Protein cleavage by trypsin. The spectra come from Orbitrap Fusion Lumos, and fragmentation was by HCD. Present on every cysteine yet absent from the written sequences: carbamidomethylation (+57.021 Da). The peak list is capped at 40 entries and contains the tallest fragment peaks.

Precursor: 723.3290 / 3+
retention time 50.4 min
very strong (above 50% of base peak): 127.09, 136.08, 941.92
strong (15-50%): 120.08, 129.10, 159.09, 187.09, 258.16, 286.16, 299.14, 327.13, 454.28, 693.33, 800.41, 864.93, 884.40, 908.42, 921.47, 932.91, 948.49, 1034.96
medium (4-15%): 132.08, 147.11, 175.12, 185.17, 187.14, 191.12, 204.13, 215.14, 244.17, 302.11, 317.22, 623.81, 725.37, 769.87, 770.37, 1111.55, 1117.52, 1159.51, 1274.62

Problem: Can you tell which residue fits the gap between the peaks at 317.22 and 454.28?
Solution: The observed gap, 137.06, agrees with the residue mass of histidine (H), 137.06.

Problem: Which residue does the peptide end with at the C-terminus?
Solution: Lysine (K).

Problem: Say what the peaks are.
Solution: {"y1": 147.11, "y2": 204.13, "y3": 317.22, "y4": 454.28, "y8": 948.49, "y9": 1111.55, "y10": 1274.62, "y12++": 769.87, "y15++": 884.40, "y16++": 941.92, "y17++": 1034.96, "b2": 286.16, "y1-H2O": 129.10, "y16-H2O++": 932.91, "a2": 258.16, "YY-CO internal": 299.14, "WD internal": 302.11, "YY internal": 327.13, "immonium Y": 136.08, "immonium W": 159.09, "y12++ M+1": 770.37}

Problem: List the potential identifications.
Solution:
- VWDGGDTYYYHELDHLGK - very high, 99%

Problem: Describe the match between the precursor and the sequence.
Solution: The calculated m/z comes out at 723.3288, for an error of +0.2 ppm.

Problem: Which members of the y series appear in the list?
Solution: y1, y2, y3, y4, y8, y9, y10, y12, y15, y16 and y17.

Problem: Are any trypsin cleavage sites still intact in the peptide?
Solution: No.